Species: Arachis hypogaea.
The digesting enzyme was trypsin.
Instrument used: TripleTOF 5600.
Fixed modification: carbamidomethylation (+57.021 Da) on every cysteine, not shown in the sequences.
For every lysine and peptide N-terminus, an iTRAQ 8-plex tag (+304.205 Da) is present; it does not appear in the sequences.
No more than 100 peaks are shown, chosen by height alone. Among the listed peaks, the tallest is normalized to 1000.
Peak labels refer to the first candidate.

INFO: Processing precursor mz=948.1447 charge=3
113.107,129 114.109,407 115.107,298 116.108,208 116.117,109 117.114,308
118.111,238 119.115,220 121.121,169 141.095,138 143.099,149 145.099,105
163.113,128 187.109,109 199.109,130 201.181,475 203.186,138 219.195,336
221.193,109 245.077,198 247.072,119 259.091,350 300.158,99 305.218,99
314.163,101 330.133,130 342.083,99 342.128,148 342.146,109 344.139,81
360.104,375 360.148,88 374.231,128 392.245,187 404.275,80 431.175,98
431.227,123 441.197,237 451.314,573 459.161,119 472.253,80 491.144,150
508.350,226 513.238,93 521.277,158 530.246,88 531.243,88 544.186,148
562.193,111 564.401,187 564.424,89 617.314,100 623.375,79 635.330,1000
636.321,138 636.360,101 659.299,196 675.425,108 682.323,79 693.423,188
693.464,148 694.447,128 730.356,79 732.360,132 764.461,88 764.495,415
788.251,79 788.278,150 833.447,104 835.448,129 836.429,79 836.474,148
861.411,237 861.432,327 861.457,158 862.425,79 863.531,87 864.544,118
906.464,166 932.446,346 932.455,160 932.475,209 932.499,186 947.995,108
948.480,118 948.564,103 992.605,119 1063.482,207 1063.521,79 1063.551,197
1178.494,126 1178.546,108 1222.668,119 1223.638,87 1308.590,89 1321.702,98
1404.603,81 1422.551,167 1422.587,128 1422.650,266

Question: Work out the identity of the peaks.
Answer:
  113.107 tag reporter
  114.109 tag reporter
  115.107 tag reporter
  116.108 tag reporter
  116.117 tag reporter
  117.114 tag reporter
  118.111 tag reporter
  119.115 tag reporter
  121.121 tag reporter
  300.158 internal EVA
  360.104 internal DED
  374.231 y(4)-17^2
  392.245 b(1)
  451.314 y(1)
  491.144 internal MDED
  521.277 b(2)
  564.401 y(2)
  617.314 b(3)-18
  635.330 b(3)
  675.425 y(3)-18
  764.495 y(4)
  861.432 b(5)
  932.455 b(6)
  992.605 y(6)
  1063.521 b(7)
  1178.546 b(8)
  1222.668 y(8)
  1321.702 y(9)
  1404.603 b(10)-18
  1422.587 b(10)

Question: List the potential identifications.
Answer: SENPEAMDEDVVDDEVAEIK [99%]